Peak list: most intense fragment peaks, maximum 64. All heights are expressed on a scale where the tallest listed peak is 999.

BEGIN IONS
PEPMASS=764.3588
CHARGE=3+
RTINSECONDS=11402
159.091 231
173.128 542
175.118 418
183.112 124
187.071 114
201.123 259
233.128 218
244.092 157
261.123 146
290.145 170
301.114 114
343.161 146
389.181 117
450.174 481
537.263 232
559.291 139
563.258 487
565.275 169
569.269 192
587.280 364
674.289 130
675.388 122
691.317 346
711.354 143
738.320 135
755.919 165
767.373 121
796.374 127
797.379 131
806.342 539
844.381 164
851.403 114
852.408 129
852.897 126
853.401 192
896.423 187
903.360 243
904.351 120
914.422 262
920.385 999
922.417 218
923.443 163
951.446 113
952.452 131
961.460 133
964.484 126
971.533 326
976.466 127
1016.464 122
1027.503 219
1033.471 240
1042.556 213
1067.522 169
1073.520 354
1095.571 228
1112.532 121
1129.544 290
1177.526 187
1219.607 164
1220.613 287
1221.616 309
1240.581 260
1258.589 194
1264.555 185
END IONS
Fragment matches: 175.118 y1 +R, 290.145 y2 +D, 450.174 y3 +C[+57.0215], 563.258 y4 +L, 691.317 y5 +Q, 806.342 y6 +D, 920.385 y7 +N, 1033.471 y8 +L, 1177.526 y10 +GS, 1264.555 y11 +S, 852.897 y15 2+, 343.161 b4, 587.280 b6 +PF, 914.422 b9 +PTE, 1027.503 b10 +L, 1258.589 b13 +SGS, 674.289 y5-NH3, 903.360 y7-NH3, 844.381 y15-NH3 2+, 569.269 b6-H2O, 767.373 b8-H2O, 1240.581 b13-H2O, 173.128 LS-CO internal, 183.112 LS-H2O internal, 187.071 GE internal, 201.123 LS internal, 244.092 DQ internal, 853.401 y15 2+ isotope
Rank 1: VGEGPFPTELSGSLNDQLC[+57.0215]DR (secure, 99%)
Chemical formula: C96H151N27O36S
Monoisotopic mass: 2290.0536 Da
Precursor error: +0.4 ppm
Cleavages seen: 13 of 20

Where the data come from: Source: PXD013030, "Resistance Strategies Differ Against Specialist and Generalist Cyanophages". Experimental condition: organism: Synechococcus; treatment: cyanophage infection. Enzyme: trypsin. The mass spectrometer used was Q Exactive, with HCD as the fragmentation method.